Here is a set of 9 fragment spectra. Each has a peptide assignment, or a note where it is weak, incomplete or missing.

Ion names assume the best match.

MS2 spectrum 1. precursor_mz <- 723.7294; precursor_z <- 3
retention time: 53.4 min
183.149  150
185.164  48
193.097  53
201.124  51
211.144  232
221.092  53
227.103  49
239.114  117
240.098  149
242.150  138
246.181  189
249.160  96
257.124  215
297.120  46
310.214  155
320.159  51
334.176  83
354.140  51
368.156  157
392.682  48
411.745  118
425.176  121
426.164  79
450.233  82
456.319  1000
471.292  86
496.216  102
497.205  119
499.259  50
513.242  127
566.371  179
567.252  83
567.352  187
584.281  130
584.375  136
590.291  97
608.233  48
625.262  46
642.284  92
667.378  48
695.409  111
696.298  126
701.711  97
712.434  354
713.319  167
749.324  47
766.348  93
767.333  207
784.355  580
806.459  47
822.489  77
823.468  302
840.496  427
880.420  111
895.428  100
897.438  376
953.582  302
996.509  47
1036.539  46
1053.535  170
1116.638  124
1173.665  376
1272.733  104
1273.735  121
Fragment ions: no assignments
Assignment: unassigned

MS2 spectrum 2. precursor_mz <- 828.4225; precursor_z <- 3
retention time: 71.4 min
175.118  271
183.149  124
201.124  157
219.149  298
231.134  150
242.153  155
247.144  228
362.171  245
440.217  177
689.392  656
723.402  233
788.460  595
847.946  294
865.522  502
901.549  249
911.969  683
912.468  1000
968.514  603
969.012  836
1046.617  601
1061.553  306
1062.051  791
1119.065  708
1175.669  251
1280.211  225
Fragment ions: 175.118 y(1), 689.392 y(6), 788.460 y(7), 901.549 y(8), 911.969 y(16)^2, 968.514 y(17)^2, 1061.553 y(18)^2, 1119.065 y(19)^2, 247.144 b(2), 362.171 b(3), 219.149 a(2), 201.124 LS internal, 912.468 y(16)^2 iso1, 969.012 y(17)^2 iso1
Assignment: VFDWIEANLSEQQIVSNTLVR plus a sodium ion in place of a proton (+21.982 Da), site not determined (40%)

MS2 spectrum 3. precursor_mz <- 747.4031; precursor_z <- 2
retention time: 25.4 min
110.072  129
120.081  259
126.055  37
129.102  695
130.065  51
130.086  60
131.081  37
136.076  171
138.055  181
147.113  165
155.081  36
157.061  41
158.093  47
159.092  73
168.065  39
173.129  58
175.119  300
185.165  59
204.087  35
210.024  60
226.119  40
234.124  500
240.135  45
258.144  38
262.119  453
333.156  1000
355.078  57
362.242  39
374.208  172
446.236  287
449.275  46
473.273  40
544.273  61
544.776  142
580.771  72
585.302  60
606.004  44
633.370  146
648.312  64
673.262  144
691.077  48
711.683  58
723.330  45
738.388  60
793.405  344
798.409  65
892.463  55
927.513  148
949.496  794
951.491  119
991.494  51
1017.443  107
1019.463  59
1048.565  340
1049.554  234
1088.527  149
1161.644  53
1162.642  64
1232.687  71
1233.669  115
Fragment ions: 147.113 y(1), 362.242 y(3), 449.275 y(4), 793.405 y(8), 949.496 y(10), 1048.565 y(11), 1161.644 y(12), 1232.687 y(13), 262.119 b(2), 333.156 b(3), 446.236 b(4), 129.102 y(1)-18, 130.086 y(1)-17, 234.124 a(2), 120.081 F immonium, 1162.642 y(12) iso1
Assignment: (+57.02)-GFALVGVGSEASSKK (65%)

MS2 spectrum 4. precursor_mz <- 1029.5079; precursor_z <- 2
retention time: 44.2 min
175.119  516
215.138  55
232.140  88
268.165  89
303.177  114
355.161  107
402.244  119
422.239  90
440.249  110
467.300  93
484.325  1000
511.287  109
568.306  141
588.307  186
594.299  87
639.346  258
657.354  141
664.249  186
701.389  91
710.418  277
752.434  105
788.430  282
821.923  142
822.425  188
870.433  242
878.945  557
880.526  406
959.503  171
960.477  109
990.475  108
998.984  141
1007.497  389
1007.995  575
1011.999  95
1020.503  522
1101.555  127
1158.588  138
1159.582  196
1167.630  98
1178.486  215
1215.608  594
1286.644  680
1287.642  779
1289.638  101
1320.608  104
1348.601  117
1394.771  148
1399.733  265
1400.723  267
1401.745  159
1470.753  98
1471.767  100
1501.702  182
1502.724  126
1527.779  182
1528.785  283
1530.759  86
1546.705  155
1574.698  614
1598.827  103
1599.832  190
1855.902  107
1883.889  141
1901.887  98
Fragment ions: no assignments
Assignment: none found

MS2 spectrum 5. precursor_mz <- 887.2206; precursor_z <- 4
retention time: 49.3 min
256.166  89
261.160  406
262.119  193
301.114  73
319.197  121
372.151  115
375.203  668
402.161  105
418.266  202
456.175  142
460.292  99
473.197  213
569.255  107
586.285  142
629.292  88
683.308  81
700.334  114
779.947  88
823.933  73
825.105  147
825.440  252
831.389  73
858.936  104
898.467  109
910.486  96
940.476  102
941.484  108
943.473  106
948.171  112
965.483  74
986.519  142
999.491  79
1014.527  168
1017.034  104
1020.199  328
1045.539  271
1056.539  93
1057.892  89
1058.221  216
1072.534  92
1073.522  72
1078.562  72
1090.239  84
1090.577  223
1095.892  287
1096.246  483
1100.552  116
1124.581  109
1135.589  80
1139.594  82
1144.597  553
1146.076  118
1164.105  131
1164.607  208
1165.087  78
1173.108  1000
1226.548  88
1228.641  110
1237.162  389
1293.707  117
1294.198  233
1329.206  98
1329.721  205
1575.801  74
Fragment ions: 319.197 y(3), 418.266 y(4), 858.936 y(15)^2, 940.476 y(16)^2, 1045.539 y(18)^2, 1124.581 y(20)^2, 1173.108 y(21)^2, 1237.162 y(22)^2, 825.105 y(22)^3, 1293.707 y(23)^2, 1329.206 y(24)^2, 948.171 y(26)^3, 1020.199 y(28)^3, 1057.892 y(29)^3, 261.160 b(2), 375.203 b(3), 1164.105 y(21)-18^2, 1228.641 y(22)-17^2, 1056.539 b(10)-17, 825.440 b(16)-17^2, 256.166 AAI internal, 262.119 FN internal, 301.114 DNA internal, 372.151 DNAA internal, 402.161 TDNA internal, 1058.221 y(29)^3 iso1, 1164.607 y(21)-18^2 iso1, 1294.198 y(23)^2 iso1
Assignment: IFNITDNAAIKPGTPLYAAH(+57.02)FRPGQYVDVTAK (25%); or IFNITDNAAIKPGTPLYAAHFRPGQYVD(+57.02)VTAK (10%)

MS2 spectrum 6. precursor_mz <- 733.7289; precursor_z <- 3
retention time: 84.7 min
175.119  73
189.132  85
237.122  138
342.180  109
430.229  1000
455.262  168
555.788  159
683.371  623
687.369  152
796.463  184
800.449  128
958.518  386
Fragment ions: 430.229 y(4), 687.369 y(7), 800.449 y(8), 958.518 y(10), 342.180 b(3), 455.262 b(4), 683.371 b(6), 796.463 b(7)
Assignment: (+57.02)-IGNILDLC(+57.02)TALSALSGIPADK (40%)

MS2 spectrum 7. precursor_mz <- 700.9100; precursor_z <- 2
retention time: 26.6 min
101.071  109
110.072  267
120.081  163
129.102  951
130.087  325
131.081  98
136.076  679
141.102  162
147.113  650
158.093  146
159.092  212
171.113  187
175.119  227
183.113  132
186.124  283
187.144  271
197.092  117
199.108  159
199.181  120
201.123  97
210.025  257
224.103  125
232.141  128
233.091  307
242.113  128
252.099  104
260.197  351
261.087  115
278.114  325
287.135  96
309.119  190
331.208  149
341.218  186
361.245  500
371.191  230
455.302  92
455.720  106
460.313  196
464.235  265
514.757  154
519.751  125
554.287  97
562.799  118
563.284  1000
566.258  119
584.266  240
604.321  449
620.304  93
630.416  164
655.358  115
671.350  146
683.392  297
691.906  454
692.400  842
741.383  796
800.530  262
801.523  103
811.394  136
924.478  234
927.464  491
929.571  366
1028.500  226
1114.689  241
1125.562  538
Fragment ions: 147.113 y(1), 260.197 y(2), 361.245 y(3), 460.313 y(4), 630.416 y(6), 800.530 y(8), 929.571 y(9), 1114.689 y(11), 287.135 b(2), 129.102 y(1)-18, 130.087 y(1)-17, 584.266 b(5)-17, 811.394 b(8)-17, 924.478 b(9)-17, 562.799 b(11)-17^2, 158.093 a(1), 691.906 prec-18^2, 692.400 prec-17^2, 341.218 VAGL internal, 101.071 Q immonium
Assignment: (+57.02)-QTGKEVAGLVTLK (30%); or QTGK(+57.02)EVAGLVTLK (30%)

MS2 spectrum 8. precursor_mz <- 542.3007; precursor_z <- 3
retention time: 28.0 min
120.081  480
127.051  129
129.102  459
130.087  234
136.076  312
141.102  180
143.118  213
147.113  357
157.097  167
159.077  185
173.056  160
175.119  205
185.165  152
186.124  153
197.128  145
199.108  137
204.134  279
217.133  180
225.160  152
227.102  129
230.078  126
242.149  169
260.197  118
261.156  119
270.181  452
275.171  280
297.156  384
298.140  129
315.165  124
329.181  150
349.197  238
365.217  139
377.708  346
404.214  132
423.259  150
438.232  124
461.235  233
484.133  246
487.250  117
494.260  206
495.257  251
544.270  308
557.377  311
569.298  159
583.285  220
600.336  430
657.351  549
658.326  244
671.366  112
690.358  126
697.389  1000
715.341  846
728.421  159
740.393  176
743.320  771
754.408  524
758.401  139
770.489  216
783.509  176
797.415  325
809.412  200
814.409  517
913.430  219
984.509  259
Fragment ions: 147.113 y(1), 204.134 y(2), 461.235 y(4), 657.351 y(6), 329.181 y(6)^2, 754.408 y(7), 377.708 y(7)^2, 315.165 b(3), 487.250 b(5), 600.336 b(6), 671.366 b(7), 758.401 b(8), 129.102 y(1)-18, 130.087 y(1)-17, 186.124 y(2)-18, 297.156 b(3)-18, 298.140 b(3)-17, 740.393 b(8)-18, 365.217 PPVA internal
Assignment: KADTALASIPPVAE(+57.02)GK (70%)

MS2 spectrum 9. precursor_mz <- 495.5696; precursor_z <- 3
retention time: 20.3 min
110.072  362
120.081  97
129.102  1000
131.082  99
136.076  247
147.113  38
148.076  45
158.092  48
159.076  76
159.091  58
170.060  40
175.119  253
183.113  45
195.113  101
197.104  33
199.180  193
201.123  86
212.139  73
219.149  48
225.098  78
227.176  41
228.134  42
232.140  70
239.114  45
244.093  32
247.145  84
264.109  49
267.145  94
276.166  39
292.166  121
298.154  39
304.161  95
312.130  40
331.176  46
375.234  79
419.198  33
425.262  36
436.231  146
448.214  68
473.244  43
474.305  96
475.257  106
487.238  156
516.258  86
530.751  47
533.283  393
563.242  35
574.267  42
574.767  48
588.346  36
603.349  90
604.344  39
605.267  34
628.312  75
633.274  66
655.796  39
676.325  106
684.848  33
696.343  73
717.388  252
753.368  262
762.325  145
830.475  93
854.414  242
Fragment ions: 175.119 y(1), 436.231 y(4), 533.283 y(5), 267.145 y(5)^2, 696.343 y(6), 753.368 y(7), 854.414 y(8), 655.796 b(12)^2, 158.092 y(1)-17, 516.258 y(5)-17, 487.238 y(9)-18^2, 530.751 y(10)-18^2, 574.267 y(11)-18^2, 129.102 a(1), 292.166 a(2), 131.082 TG-28 internal, 159.076 TG internal, 197.104 SH-28 internal, 225.098 SH internal, 239.114 HT internal, 312.130 SSH internal, 110.072 H immonium, 120.081 F immonium, 136.076 Y immonium, 574.767 y(11)-18^2 iso1
Assignment: (+57.02)-VYSSHTGYPGGFR (65%); or VYSSH(+57.02)TGYPGGFR (5%)

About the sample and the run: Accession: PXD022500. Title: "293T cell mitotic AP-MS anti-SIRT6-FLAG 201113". Species sampled: Homo sapiens. Sample details: strain: HEK293T; material: cells; treatment: paclitaxel (mitotic arrest); time: mitosis; medium: DMEM with 10% fetal bovine serum; extract: anti-FLAG immunoprecipitation, in-gel digest. Peptides were generated by digestion with trypsin. Instrument: Q Exactive HF; fragmentation: HCD.